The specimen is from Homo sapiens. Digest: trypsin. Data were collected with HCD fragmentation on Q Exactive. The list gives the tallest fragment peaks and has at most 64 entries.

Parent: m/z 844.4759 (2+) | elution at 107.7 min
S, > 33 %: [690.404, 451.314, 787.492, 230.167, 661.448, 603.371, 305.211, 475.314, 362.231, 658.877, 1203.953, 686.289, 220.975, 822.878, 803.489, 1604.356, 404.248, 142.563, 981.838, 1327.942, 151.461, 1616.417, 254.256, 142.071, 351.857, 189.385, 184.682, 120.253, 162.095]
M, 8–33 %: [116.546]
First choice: (tmtpro)-GIQSLGS(ph)PIK(tmtpro)
Confidence: near certain, 99%
Modified residues: a TMTpro tag on the N-terminus, phosphorylation on S7 and a TMTpro tag on K10; Formula: C60[13C]14H129N14[15N]4O23P; Calculated monoisotopic mass: 1686.9567 Da; Intensity explained: 42%; Bond coverage: 7 of 9; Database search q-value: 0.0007; Protein match: Sciellin (SCEL, O95171); Species: Homo sapiens; Measured neutral mass: 1686.937 Da; Order taken from the database: G6-S7, P8-I9
Assigned peaks:
305.21  tag ion
362.23  b1
451.31  y1
475.31  b2
603.37  b3
661.45  y3
690.40  b4
787.49  y5-H3PO4
803.49  b5